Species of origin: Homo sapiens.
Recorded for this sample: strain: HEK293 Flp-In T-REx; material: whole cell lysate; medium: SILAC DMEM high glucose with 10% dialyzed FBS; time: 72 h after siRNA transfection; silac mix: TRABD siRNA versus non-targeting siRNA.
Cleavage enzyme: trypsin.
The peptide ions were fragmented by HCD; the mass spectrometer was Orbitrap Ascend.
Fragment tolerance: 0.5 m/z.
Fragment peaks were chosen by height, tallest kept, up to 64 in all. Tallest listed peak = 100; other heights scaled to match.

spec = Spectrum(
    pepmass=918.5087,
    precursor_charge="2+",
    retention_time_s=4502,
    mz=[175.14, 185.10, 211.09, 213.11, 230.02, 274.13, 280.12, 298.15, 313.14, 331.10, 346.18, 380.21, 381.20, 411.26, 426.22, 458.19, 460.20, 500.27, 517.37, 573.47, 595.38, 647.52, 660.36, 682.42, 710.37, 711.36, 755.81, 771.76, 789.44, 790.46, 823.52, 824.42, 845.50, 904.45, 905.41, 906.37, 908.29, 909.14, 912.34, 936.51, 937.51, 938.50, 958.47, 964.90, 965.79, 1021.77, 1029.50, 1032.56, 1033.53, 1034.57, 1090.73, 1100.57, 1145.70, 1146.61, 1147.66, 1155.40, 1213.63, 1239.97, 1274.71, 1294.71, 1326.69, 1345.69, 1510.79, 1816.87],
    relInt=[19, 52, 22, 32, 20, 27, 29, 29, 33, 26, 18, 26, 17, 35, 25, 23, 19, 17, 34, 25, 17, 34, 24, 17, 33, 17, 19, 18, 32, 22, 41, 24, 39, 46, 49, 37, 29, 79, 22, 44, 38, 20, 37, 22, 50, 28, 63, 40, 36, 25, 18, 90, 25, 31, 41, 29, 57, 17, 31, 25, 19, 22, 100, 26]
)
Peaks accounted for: y13+ at 1510.79 | y9+ at 1100.57 | prec-H2O++ at 909.14 | y8+ at 1029.50 | y10+ at 1213.63 | y1+ at 185.10 | y6+ at 845.50 | y7+ at 958.47 | b2+ at 213.11 | a3+ at 298.15 | y3+ at 458.19 | y13++ at 755.81 | y11+ at 1326.69 | a6+ at 595.38
Suggested sequence: LVLPSLLAALEEESWR[+10.0083]
Confidence in the match: 99%
Could also be: nothing close
PTMs: a heavy SILAC label on R16
Monoisotopic mass: 1835.0068 Da
Precursor error: -2.2 ppm
Backbone bonds with an ion: 10 of 15
Protein match: Stalled ribosome sensor GCN1 (GCN1, Q92616)
Location: 1497-1512
Protein's organism: Homo sapiens
Neutral mass: 1835.003 Da
Order taken from the database: L1-V2, P4-S5, S14-W15